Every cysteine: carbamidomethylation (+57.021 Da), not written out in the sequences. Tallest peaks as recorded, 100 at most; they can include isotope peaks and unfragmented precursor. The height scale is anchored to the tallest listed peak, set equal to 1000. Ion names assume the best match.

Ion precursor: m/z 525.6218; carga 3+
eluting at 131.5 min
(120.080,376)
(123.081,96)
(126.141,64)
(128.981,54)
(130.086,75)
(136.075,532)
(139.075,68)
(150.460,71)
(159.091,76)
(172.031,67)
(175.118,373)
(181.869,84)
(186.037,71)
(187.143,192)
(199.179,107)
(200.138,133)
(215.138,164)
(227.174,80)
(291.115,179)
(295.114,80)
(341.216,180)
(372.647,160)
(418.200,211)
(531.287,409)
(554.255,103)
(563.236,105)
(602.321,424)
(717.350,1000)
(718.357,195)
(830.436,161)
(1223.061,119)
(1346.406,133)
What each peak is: 175.118 y1 +R, 418.200 y3 +QD, 531.287 y4 +I, 602.321 y5 +A, 717.350 y6 +D, 830.436 y7 +I, 227.174 b2 +LL, 341.216 b3 +N, 199.179 a2, 136.075 imm Y, 718.357 y6 isotope
Interpretation: LLNLGAYIDAIQDR
Est. probability: 0.99
Other contenders: n/a
Chemical formula: C70H115N19O22 | Monoisotopic mass: 1573.8464 Da | Precursor mass error: -1.8 ppm | Cleavages seen: 8 of 13 | Source protein: Palmitoyl-protein thioesterase 1 (MEDL_26244, A0A8S3RSR1) | Location: 158-171 | Organism: Mytilus edulis | Precursor neutral mass: 1573.844 Da

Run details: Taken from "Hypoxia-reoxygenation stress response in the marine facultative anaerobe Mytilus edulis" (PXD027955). Taxonomy: Mytilus edulis. The sample: material: digestive gland mitochondria; extract: phosphoprotein enrichment; treatment: normoxic control. The protein sample was treated with trypsin for digestion. Instrument of acquisition: Q Exactive.